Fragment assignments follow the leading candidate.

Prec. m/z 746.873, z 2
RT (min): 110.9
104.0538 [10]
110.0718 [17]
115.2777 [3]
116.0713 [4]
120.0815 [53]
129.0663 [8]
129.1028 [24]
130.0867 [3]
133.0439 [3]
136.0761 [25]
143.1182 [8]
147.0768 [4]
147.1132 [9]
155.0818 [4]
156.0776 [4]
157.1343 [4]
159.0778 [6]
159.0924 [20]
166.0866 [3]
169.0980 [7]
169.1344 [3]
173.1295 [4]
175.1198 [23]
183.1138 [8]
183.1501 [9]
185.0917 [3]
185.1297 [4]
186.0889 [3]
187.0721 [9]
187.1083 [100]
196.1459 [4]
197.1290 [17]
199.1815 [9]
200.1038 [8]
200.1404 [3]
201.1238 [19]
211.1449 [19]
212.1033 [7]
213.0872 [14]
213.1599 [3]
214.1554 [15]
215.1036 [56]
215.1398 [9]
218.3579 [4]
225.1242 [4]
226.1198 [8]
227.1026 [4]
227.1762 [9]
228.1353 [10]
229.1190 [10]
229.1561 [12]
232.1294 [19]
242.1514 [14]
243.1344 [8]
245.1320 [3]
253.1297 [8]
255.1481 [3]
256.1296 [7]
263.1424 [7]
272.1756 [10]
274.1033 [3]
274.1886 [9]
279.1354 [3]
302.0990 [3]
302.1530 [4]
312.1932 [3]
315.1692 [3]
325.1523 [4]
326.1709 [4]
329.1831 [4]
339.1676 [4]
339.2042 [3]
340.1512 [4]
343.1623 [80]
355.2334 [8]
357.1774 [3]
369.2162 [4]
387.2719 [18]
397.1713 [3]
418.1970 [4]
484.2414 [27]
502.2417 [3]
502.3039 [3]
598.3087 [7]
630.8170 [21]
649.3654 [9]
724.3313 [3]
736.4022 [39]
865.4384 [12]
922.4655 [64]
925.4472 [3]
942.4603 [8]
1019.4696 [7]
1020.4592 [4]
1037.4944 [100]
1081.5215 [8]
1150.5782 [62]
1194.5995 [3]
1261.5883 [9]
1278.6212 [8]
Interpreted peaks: 175.1198 (y_1 +R), 274.1886 (y_2 +V), 387.2719 (y_3 +L), 502.3039 (y_4 +D), 649.3654 (y_5 +F), 736.4022 (y_6 +S), 865.4384 (y_7 +E), 922.4655 (y_8 +G), 1037.4944 (y_9 +D), 1150.5782 (y_10 +I), 215.1036 (b_2 +DV), 343.1623 (b_3 +Q), 1020.4592 (y_9-NH3), 630.8170 (y_11-H2O^2), 325.1523 (b_3-H2O), 187.1083 (a_2), 315.1692 (a_3), 159.0778 (internal GE-CO), 187.0721 (internal GE), 200.1404 (internal VQ-CO), 201.1238 (internal ID-CO), 213.1599 (internal LV), 214.1554 (internal QI-CO), 228.1353 (internal VQ), 229.1190 (internal ID), 242.1514 (internal QI), 274.1033 (internal GES), 302.0990 (internal DGE), 357.1774 (internal QID), 120.0815 (imm. F)
Top candidate: DVQIDGESFDLVR 99%
Molecular formula: C64H101N17O24 | Theoretical neutral mass: 1491.7205 Da | Intensity explained: 59% | Bonds covered: 11 of 12 | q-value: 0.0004 | Species: Nematostella vectensis | Neutral mass: 1491.731 Da | Termini: one end was not made by the enzyme | Order not fixed by the main ion series: D1-V2

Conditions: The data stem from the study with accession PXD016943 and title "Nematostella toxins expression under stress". Origin (species): Nematostella vectensis. The study asks how abiotic stress affects venom (toxin) production in the sea anemone Nematostella vectensis from populations along a latitudinal cline. For proteomics, female polyps from a Massachusetts and a North Carolina population were exposed to a combined stress (heat, salinity, UV) or kept at control conditions, and their proteomes were compared by label-free quantification, with control and stress samples run in pairs and technical triplicates. The sample: material: whole polyps (3 females pooled); strain: North Carolina population; treatment: control (20 °C, normal conditions). The sample was digested using trypsin. Fragmentation by HCD; spectra measured on Q Exactive.